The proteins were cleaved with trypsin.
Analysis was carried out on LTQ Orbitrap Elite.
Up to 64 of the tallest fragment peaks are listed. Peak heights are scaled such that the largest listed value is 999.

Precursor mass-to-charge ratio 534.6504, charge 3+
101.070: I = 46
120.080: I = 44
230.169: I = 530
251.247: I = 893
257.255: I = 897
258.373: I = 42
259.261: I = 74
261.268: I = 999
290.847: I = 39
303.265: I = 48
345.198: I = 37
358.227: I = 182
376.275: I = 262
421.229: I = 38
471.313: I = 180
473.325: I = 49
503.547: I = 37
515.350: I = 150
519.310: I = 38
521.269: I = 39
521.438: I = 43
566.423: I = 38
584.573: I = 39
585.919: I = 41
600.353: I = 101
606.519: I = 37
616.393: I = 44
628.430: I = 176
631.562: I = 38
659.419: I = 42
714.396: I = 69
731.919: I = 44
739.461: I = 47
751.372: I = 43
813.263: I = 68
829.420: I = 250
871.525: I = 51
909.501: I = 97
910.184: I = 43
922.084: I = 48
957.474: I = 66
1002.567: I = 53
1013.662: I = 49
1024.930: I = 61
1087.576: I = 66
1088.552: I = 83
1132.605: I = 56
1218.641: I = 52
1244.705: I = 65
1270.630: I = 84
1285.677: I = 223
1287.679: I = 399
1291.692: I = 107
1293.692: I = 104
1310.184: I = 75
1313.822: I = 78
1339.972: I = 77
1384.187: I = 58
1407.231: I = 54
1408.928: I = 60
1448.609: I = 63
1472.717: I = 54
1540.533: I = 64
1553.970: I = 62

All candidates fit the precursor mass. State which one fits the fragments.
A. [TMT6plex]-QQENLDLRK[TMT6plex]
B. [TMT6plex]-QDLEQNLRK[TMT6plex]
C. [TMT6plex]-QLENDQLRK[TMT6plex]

C fits best. b and y ions matched: 4 for A, 4 for B and 8 for C.

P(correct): 99%
Peak assignments:
* 101.070 = immonium Q
* 230.169 = intact tag
* 358.227 = b1
* 376.275 = y1
* 471.313 = b2
* 515.350 = y2-NH3
* 600.353 = b3
* 628.430 = y3-NH3
* 714.396 = b4
* 829.420 = b5
* 871.525 = y5-NH3
* 957.474 = b6
* 1244.705 = y8